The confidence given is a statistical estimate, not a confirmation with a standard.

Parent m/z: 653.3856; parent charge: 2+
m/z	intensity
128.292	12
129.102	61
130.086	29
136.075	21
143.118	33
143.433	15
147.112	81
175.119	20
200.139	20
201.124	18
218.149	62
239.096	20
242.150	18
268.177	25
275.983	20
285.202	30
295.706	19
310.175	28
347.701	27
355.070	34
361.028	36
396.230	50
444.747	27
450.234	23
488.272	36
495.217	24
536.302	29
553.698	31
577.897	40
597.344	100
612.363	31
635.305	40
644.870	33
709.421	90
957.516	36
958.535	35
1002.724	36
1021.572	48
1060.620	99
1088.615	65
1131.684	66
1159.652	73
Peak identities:
147.112  y1
218.149  y2
612.363  y6
709.421  y7
1021.572  y10
285.202  b2
597.344  b5
347.701  b6++
396.230  b7++
488.272  b9++
1088.615  b10
1159.652  b11
129.102  y1-H2O
130.086  y1-NH3
200.139  y2-H2O
201.124  y2-NH3
268.177  b2-NH3
957.516  b9-H2O
536.302  b10-NH3++
1060.620  a10
644.870  precursor-NH3++
Best match: KRPSQPPPSLAK
Assignment confidence: firm
PTMs: none
Molecular formula: C58H100N18O16
Monoisotopic mass: 1304.7565 Da
Precursor error: +0.1 ppm
Explained intensity: 64%
Bond coverage: 7 of 11
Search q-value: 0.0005
Precursor neutral mass: 1304.757 Da
Residues whose order the peaks leave open: K1-R2, P3-Q5, P8-S9

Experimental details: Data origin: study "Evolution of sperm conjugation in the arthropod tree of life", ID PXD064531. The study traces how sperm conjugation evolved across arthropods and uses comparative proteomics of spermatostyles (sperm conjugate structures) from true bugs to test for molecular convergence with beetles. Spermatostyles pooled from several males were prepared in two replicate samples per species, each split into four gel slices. Sample conditions: organism: Cuerna striata; material: spermatostyles (pooled from several males); extract: SDS-PAGE gel slice, in-gel tryptic digest; fraction: gel slice 3. Enzyme used for proteolysis: trypsin. Instrument = Orbitrap Fusion Lumos.